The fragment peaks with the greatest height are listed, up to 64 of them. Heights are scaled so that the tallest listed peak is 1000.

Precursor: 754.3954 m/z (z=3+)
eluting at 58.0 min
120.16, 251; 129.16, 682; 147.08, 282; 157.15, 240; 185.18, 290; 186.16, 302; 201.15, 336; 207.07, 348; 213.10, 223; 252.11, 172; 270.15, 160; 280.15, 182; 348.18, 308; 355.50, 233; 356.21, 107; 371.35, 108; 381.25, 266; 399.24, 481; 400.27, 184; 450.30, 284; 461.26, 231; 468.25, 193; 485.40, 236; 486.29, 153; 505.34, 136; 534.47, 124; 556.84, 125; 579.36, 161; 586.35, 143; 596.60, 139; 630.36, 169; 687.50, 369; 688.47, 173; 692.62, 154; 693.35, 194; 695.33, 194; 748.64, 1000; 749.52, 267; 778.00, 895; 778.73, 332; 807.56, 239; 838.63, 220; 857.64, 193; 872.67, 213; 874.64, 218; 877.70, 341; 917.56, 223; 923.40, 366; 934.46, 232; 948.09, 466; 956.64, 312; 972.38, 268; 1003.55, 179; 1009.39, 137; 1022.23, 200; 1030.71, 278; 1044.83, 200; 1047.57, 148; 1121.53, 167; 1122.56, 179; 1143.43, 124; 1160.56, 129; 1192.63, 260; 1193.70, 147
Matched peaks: [(147.08, "y(1)"), (505.34, "y(5)"), (749.52, "y(7)"), (877.70, "y(8)"), (1121.53, "y(10)"), (1192.63, "y(11)"), (838.63, "y(16)(2+)"), (201.15, "b(2)"), (586.35, "b(6)"), (129.16, "y(1)-H2O"), (1022.23, "y(20)-H2O(2+)"), (748.64, "p-H2O(3+)"), (1193.70, "y(11)+i")]
Match: EAGKEAALAEVADEKMLSGLTK
ID confidence: 90%
Mods: none; Calculated mass: 2260.1621 Da; Error: +1.0 ppm; Share of listed intensity explained: 26%; Backbone bonds with an ion: 8 of 21; From protein: Condensin complex subunit 2 (NCAPH, Q15003); Protein's organism: Homo sapiens; Order not shown by the fragments: E1-A2, G3-A6, A7-V11, D13-E14, M16-L17, S18-T21

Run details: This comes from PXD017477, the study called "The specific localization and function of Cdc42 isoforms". This sample is of Homo sapiens origin. Experimental condition: strain: HEK; material: cell lysate; extract: GFP-Trap immunoprecipitation, on-bead trypsin/LysC digest; time: 2 days after transfection. Digestion: trypsin. For these measurements the instrument was Orbitrap Fusion and fragmentation was done by HCD. Fragments were measured at unit resolution, so match them within 0.5 m/z.